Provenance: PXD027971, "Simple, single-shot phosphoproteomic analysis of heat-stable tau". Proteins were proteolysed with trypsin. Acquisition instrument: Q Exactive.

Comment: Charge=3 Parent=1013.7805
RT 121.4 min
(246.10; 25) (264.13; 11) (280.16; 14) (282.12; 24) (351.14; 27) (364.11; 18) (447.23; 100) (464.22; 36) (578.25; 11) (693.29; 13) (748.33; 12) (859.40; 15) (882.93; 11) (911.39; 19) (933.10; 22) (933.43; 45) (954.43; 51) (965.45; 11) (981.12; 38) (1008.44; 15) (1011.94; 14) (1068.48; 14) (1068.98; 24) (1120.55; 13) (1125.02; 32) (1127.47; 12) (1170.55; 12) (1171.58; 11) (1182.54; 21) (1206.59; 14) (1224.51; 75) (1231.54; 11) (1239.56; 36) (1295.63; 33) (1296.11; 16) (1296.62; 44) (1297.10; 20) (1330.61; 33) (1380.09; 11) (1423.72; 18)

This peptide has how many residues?
27 residues long.

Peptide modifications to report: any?
Yes, the peptide bears phosphorylation on S4.

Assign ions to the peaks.
y4 (447.23), y6 (748.33), y7 (911.39), y9 (1127.47), y10 (1224.51), y17²⁺ (954.43), y18²⁺ (1011.94), y19²⁺ (1068.48), y20²⁺ (1125.02), y21²⁺ (1182.54), y22²⁺ (1239.56), y23²⁺ (1296.11), b3 (282.12), y24-H3PO4²⁺ (1330.61), b4-H3PO4 (351.14), b5-H3PO4 (464.22), b7-H3PO4 (693.29), b17-H3PO4²⁺ (859.40), p-H3PO4³⁺ (981.12), y19²⁺ 13C (1068.98)

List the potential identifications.
GSHS(ph)LNDLLDRPGNSTAPSEYWDGQSR (strong, 95%); else GS(ph)HSLNDLLDRPGNSTAPSEYWDGQSR (very weak, 5%)
The doubt is over which residue is modified.

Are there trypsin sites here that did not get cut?
There are none.

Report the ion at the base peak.
Peak at m/z 447.23, assigned y4: the last 4 residues (GQSR), charge 1+.

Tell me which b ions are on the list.
b3.